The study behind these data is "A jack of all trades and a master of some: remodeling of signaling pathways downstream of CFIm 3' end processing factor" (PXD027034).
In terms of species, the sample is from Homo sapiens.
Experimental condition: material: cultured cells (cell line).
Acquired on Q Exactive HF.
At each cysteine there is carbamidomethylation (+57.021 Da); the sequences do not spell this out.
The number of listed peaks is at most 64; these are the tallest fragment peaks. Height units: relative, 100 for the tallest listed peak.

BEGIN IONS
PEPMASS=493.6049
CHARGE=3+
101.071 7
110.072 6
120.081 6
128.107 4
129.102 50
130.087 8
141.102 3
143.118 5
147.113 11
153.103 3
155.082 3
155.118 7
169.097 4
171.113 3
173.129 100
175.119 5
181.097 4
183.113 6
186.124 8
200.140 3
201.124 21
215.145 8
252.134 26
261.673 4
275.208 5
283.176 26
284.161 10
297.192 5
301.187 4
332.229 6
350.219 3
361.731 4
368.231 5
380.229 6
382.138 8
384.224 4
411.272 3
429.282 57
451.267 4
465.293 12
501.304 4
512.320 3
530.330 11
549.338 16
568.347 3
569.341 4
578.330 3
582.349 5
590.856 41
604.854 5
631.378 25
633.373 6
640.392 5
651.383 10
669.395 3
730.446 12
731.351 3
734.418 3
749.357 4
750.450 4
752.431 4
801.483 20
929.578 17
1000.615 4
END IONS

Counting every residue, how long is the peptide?
Its length is 14 residues.

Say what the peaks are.
y1-H2O at 129.102 | y1-NH3 at 130.087 | internal PA-CO at 141.102 | internal AV-CO at 143.118 | y1 at 147.113 | internal PG at 155.082 | internal PA at 169.097 | internal AV at 171.113 | a2 at 173.129 | b2-H2O at 183.113 | internal GK at 186.124 | internal AK at 200.140 | b2 at 201.124 | y4 2+ at 215.145 | y2 at 275.208 | internal PGK at 283.176 | b3-H3PO4 at 284.161 | internal PAK at 297.192 | y3 at 332.229 | internal PAKA at 368.231 | b3 at 382.138 | internal TPGK at 384.224 | y4-H2O at 411.272 | y4 at 429.282 | y9 2+ at 465.293 | y5-H2O at 512.320 | y5 at 530.330 | y11 2+ at 549.338 | internal PAKAVT at 568.347 | y12-H3PO4 2+ at 590.856 | y6 at 631.378 | y13-H3PO4 2+ at 640.392 | b7-H3PO4 at 651.383 | y7 at 730.446 | b7-H2O at 731.351 | b7 at 749.357 | b8-H3PO4 at 750.450 | y8 at 801.483 | y9 at 929.578 | y10 at 1000.615

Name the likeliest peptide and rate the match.
TVT[+79.9663]PAKAVTTPGKK - confident